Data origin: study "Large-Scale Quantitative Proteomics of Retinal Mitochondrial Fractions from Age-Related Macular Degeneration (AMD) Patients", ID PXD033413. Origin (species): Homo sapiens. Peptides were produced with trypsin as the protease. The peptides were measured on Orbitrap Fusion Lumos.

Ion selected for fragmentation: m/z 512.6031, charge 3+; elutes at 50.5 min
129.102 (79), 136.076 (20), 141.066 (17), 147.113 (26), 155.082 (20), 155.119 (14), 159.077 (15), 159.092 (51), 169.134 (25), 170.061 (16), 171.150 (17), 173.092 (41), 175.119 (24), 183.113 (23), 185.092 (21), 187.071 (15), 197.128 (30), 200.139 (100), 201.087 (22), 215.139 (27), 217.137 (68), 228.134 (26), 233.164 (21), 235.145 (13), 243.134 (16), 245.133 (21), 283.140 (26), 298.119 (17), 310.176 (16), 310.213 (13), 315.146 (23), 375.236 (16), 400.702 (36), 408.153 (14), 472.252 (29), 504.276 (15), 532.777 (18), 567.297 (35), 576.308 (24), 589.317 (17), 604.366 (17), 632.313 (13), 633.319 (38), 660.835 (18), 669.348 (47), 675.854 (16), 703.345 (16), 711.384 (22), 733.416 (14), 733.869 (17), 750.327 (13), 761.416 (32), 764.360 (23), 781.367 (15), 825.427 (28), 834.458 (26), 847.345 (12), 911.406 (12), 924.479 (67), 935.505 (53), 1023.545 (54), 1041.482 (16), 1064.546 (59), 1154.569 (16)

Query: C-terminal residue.
K = lysine.

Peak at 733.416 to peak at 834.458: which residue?
The peaks are 101.042 apart, matching threonine (T) with residue mass 101.048.

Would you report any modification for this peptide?
None.

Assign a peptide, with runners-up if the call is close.
NLMIETTEDTIKK (confidence 99%)

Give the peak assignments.
200.139: a2, 129.102: y1-H2O, 1064.546: y9, 935.505: y8, 147.113: y1, 834.458: y7, 228.134: b2, 711.384: y12++, 532.777: y9++, 589.317: y10++, 604.366: y5, 733.416: y6
Probable co-eluting peptide: AEWQVYKEEISR, charge 3, m/z 513.26; its peaks: 175.119: y1, 201.087: b2, 375.236: y3, 504.276: y4, 633.319: y5, 761.416: y6, 924.479: y7, 1023.545: y8